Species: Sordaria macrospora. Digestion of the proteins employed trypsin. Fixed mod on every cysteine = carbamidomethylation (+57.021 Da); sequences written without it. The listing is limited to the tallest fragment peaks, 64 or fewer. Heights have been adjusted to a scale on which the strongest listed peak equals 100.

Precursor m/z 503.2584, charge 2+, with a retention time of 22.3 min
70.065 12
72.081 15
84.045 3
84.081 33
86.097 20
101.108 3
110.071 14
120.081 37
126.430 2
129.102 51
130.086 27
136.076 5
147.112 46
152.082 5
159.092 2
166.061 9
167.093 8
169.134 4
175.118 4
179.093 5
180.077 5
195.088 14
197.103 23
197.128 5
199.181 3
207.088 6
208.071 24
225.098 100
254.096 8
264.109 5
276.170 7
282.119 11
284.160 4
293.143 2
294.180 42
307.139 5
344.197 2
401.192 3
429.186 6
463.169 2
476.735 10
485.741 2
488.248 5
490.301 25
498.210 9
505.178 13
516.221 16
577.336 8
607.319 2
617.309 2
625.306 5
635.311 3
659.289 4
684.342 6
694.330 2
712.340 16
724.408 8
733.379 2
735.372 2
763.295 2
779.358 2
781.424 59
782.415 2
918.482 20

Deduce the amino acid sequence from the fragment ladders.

Precursor (2+) at m/z 503.2584: neutral mass 1004.502 Da.

The y ladder begins at 19.018 (water plus a proton) and is read from the C-terminus:
y1 147.112: +128.094 = K
y2 294.180: +147.068 = F
y4 490.301: +196.121 = a gap that fits P + V (order open)
y5 577.336: +87.035 = S
y6 724.408: +147.072 = F
y7 781.424: +57.016 = G
y8 918.482: +137.058 = H
MH+ exceeds the last y ion by 87.03, corresponding to S

b-ion ladder, read starting at the N-terminus, from a single proton (1.007):
b2 225.098: +224.091 = a gap that fits H + S (order open)
b3 282.119: +57.021 = G
b4 429.186: +147.067 = F
b5 516.221: +87.035 = S
b7 712.340: +196.119 = a gap that fits P + V (order open)
Beyond the last b ion, up to the whole peptide (MH+, less water): 275.16 = a gap that fits F + K (order open)

Partial sequence: SHGFS[gap 196.119]FK.

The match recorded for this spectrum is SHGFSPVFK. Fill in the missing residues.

Gap 196.119 -> PV (196.121)
Total: 1004.508 Da calculated, 1004.502 Da from the precursor.

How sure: high, 90%
Labelled peaks:
| m/z | ion |
|---|---|
| 70.065 | immonium P |
| 72.081 | immonium V |
| 84.081 | immonium K-NH3 |
| 101.108 | immonium K |
| 110.071 | immonium H |
| 120.081 | immonium F |
| 129.102 | y1-H2O |
| 130.086 | y1-NH3 |
| 147.112 | y1 |
| 167.093 | int(HG-CO) |
| 169.134 | int(PV-CO) |
| 195.088 | int(HG) |
| 197.103 | a2 |
| 197.128 | int(PV) |
| 207.088 | b2-H2O |
| 225.098 | b2 |
| 264.109 | b3-H2O |
| 276.170 | y2-H2O |
| 282.119 | b3 |
| 284.160 | int(SPV) |
| 294.180 | y2 |
| 307.139 | b6(2+) |
| 344.197 | int(PVF) |
| 401.192 | a4 |
| 429.186 | b4 |
| 490.301 | y4 |
| 498.210 | b5-H2O |
| 516.221 | b5 |
| 577.336 | y5 |
| 684.342 | a7 |
| 694.330 | b7-H2O |
| 712.340 | b7 |
| 724.408 | y6 |
| 781.424 | y7 |
| 918.482 | y8 |